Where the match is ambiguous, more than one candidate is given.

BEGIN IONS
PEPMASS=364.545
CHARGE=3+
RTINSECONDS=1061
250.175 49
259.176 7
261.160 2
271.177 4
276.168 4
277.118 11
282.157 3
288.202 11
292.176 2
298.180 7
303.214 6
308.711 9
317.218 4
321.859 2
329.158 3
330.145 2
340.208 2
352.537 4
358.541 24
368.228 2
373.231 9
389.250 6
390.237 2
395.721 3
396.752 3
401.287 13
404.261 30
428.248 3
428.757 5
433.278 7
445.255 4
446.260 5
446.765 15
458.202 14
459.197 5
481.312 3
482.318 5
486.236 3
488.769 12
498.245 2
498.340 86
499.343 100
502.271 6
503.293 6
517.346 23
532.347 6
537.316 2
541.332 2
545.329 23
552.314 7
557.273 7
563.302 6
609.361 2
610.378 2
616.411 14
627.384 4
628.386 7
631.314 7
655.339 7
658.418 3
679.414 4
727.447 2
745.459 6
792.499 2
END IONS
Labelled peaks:
y2 303.21
y3 404.26
y4 517.35
y4(2+) 259.18
y5 616.41
y5(2+) 308.71
y6 745.46
y6(2+) 373.23
y7(2+) 446.77
y7(3+) 298.18
y8(3+) 321.86
y4-18(2+) 250.18
y6-18 727.45
b3-18 329.16
b3-17 330.15
b4-18 458.20
b5-18 557.27
parent-18(3+) 358.54
internal FE 277.12
Match: QAFEVLTKR
Posterior probability: 0.99
Not ruled out: none close
Modified residues: none | Theoretical neutral mass: 1090.6135 Da | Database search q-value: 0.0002 | Source protein: Large ribosomal subunit protein uL4 (rplD, Q1D774) | Order not fixed by the main ion series: K8-R9
Further peaks fit a co-eluting peptide: GGSVLFVGTKK, 3+, precursor 364.89. Ions: y4 433.28, y5 532.35, y6 679.41, y7 792.50

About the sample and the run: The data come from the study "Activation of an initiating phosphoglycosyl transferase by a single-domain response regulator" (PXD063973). Sample organism: Myxococcus xanthus DK 1622. The sample: strain: DK1622 background; material: cells. The protease here was trypsin. Instrument = Orbitrap Exploris 480; fragmentation = HCD.